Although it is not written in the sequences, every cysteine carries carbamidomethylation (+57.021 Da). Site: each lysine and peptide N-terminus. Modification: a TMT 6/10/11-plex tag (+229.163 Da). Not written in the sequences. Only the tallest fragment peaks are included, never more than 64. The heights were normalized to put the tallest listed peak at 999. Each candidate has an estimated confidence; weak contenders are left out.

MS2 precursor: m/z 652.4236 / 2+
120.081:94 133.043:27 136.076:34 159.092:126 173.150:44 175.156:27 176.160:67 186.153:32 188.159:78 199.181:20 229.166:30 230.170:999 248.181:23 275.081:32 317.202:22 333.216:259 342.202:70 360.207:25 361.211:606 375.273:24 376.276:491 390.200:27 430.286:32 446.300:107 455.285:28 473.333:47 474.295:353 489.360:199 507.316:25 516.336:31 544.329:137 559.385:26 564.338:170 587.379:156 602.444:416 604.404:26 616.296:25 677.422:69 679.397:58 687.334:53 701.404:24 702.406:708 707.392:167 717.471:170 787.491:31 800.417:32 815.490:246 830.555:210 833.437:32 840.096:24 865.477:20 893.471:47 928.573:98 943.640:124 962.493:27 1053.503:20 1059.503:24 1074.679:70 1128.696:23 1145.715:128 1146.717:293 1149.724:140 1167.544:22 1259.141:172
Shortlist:
1) MILDLLK (confidence 80%)
2) MLLDILK (confidence 20%)
Ion assignments (best match):
intact tag	230.17
b4	702.41
b1	361.21
y1	376.28
y3	602.44
b2	474.30
a1	333.22
b5	815.49
y5	830.56
y2	489.36
y4	717.47
b3	587.38
y6	943.64
a2	446.30
b6	928.57
internal-ILD	342.20
a5	787.49
internal-ILDL	455.29
a3	559.39
Looks chimeric with: SLNYWCNLLGMK (3+, m/z 653.02): b2 430.29, y2 507.32, b3 544.33, y3 564.34, y4 677.42, b4 707.39, b5 893.47, b6 1053.50, b7 1167.54

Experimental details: Species of origin: Homo sapiens. The sample: material: lung tissue; clinical group: never-smoker lung adenocarcinoma without EGFR or ALK alteration; extract: tryptic peptides, high-pH reversed-phase fraction, global proteome; fraction: 6. The proteins had been digested by trypsin. Run on Q Exactive, fragmented with HCD.